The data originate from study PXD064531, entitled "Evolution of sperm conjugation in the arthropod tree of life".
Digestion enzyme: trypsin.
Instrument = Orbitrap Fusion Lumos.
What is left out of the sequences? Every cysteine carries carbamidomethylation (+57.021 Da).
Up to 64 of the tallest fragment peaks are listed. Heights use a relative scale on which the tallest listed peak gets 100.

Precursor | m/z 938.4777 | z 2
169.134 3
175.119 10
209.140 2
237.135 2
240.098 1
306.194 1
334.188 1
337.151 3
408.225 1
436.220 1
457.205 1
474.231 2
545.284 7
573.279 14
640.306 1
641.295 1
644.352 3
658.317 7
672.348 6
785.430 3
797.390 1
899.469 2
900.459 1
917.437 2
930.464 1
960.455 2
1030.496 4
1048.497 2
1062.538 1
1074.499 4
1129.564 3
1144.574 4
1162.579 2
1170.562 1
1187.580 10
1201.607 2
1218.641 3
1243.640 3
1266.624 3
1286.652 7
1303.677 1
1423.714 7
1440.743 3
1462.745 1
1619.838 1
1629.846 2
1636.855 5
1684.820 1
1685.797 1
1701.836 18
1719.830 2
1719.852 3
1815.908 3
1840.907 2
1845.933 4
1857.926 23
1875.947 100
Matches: {"(pyro)-QQPVHVLNYRPSPSDR": "99%"}
Modifications: cyclisation to pyroglutamate on the N-terminus
Precursor error: +1.1 ppm
Bond coverage: 11 of 15
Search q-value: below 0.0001
Precursor neutral mass: 1874.941 Da
Order not fixed by the main ion series: Q1-Q2, P11-S12, P13-D15
What each peak is: y1 at 175.119, b2 at 240.098, internal PVH at 334.188, b3 at 337.151, a4 at 408.225, b4 at 436.220, y4-NH3 at 457.205, y4 at 474.231, a5 at 545.284, b5 at 573.279, y6-H2O at 640.306, y6-NH3 at 641.295, a6 at 644.352, y6 at 658.317, b6 at 672.348, b7 at 785.430, y7-NH3 at 797.390, b8 at 899.469, y8-NH3 at 960.455, b9 at 1062.538, y9-NH3 at 1074.499, y10-NH3 at 1187.580, b10-NH3 at 1201.607, b10 at 1218.641, y11-NH3 at 1286.652, y11 at 1303.677, y12-NH3 at 1423.714, y12 at 1440.743, y14-NH3 at 1619.838, y14 at 1636.855, b15-NH3 at 1684.820, b15 at 1701.836, p at 1875.947